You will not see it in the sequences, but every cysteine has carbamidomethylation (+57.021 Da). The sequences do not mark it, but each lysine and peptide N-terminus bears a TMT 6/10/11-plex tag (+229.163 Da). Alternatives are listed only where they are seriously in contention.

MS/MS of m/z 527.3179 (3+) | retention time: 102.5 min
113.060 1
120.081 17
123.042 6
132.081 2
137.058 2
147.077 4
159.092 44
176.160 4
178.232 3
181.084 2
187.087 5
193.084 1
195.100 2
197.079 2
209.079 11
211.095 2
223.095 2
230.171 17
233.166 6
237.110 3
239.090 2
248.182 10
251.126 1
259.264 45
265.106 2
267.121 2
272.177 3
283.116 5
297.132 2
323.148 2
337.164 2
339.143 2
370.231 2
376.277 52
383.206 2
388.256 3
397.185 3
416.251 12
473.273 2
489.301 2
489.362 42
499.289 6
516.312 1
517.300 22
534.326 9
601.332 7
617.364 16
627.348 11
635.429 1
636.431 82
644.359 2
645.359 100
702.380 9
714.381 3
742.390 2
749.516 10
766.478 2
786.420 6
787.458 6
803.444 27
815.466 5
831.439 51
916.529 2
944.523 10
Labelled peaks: 120.08 = Imm-F, 159.09 = Imm-W, 230.17 = tag ion, 376.28 = y1, 388.26 = a1, 416.25 = b1, 489.30 = a2, 489.36 = y2, 499.29 = b2-H2O, 517.30 = b2, 617.36 = a3, 627.35 = b3-H2O, 636.43 = y3, 645.36 = b3, 749.52 = y4, 803.44 = a4, 831.44 = b4, 916.53 = a5, 944.52 = b5
Hits:
* WTQWIFLK	secure, 99%
Formula: C74[13C]8H120N14[15N]2O15
Intensity explained: 73%
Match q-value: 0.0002
Protein: Leucine--tRNA ligase (leuS, P36430)
Residues: 134-141

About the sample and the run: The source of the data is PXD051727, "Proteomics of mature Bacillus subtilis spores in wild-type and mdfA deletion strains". Origin (species): Bacillus subtilis PY79. Cleaved with trypsin. Instrument for these spectra: Orbitrap Fusion.